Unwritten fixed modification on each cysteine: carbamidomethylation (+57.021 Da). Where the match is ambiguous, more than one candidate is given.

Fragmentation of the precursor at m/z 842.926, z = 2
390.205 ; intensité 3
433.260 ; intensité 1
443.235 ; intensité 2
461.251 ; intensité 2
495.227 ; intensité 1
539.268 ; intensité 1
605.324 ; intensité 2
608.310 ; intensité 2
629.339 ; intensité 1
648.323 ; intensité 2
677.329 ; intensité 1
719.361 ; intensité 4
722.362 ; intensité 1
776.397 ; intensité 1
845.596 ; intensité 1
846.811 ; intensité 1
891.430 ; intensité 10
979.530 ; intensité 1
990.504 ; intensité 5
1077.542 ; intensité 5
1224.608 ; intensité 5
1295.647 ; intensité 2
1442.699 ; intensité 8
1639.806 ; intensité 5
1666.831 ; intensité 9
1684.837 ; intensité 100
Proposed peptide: EIFAFSVATDDRWK (prob. 99%)
Elemental formula: C78H113N19O23
Monoisotopic mass: 1683.8257 Da
Share of listed intensity explained: 85%
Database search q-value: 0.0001
Observed mass: 1683.837 Da
Residues the ladder does not order: E1-I2, A8-T9, D10-K14
Fragment assignments:
- b3, 390.205
- b4-H2O, 443.235
- y9 2+, 539.268
- b5, 608.310
- y11 2+, 648.323
- b6-H2O, 677.329
- y5, 719.361
- b7-H2O, 776.397
- y7, 891.430
- y8, 990.504
- y9, 1077.542
- y10, 1224.608
- y11, 1295.647
- y12, 1442.699
- precursor, 1684.837

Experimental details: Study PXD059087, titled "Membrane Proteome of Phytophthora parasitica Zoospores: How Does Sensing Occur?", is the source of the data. Source organism: Phytophthora nicotianae. The sample: material: zoospore flagella membrane fraction; time: zoospore stage; medium: V8 liquid medium, then 2% water agar for 7 days, zoospores released in water; extract: membrane-enriched (Mem-PER), SDS-PAGE gel band in-gel tryptic digest. Proteolytic enzyme: trypsin. The measurements were made on timsTOF Pro.